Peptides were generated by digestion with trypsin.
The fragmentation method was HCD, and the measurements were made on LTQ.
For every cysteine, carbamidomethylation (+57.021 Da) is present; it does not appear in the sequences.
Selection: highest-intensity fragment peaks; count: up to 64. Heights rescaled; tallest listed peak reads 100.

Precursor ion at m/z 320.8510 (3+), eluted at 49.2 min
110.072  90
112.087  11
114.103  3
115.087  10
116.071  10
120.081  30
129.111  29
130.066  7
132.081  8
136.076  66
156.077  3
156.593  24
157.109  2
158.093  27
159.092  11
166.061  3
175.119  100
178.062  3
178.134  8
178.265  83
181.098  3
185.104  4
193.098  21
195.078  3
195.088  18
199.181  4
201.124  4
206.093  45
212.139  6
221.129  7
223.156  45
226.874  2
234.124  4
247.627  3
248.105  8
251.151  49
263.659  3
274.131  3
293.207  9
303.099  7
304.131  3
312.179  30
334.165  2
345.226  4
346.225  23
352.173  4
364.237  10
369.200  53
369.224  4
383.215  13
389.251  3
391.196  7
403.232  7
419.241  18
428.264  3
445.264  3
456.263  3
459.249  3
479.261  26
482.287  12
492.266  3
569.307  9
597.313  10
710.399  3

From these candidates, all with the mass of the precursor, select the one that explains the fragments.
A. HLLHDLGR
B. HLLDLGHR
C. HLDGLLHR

Result: B, HLLDLGHR. b and y ions matched in the spectrum: 6 for A, 11 for B and 5 for C.

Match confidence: confident
Peak labels: 175.119 is y1, 312.179 is y2, 156.593 is y2++, 369.200 is y3, 185.104 is y3++, 482.287 is y4, 597.313 is y5, 710.399 is y6, 251.151 is b2, 364.237 is b3, 479.261 is b4, 157.109 is y1-H2O, 158.093 is y1-NH3, 352.173 is y3-NH3, 346.225 is b3-H2O, 223.156 is a2, 195.088 is internal-GH, 110.072 is immonium H, 112.087 is immonium R-NH3